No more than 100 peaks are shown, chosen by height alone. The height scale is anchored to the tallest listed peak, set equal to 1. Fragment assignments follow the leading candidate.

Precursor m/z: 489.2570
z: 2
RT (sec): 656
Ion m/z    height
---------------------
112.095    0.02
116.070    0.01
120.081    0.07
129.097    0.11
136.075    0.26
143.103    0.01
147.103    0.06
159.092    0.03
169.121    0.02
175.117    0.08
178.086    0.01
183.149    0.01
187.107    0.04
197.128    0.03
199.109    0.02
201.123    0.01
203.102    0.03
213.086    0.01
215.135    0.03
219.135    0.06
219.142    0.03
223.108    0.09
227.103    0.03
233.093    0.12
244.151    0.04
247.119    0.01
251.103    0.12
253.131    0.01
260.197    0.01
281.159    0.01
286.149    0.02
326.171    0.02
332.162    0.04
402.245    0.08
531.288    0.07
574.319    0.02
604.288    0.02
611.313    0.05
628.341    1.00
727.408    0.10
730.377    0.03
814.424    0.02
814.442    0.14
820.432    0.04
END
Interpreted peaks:
  136.075 Imm-Y
  175.117 y1
  187.107 SV internal
  197.128 VP internal
  199.109 PE-CO internal
  223.108 a2
  227.103 PE internal
  233.093 b2-H2O
  251.103 b2
  286.149 y2-NH3
  326.171 VPE internal
  332.162 b3-H2O
  402.245 y3
  531.288 y4
  611.313 y5-NH3
  628.341 y5
  727.408 y6
  814.442 y7
Best match: YSVPEVQR 99%
PTMs: none
Chemical formula: C43H68N12O14
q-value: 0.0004
Measured neutral mass: 976.499 Da
Order not fixed by the main ion series: V6-Q7

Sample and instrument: The sample was digested using trypsin.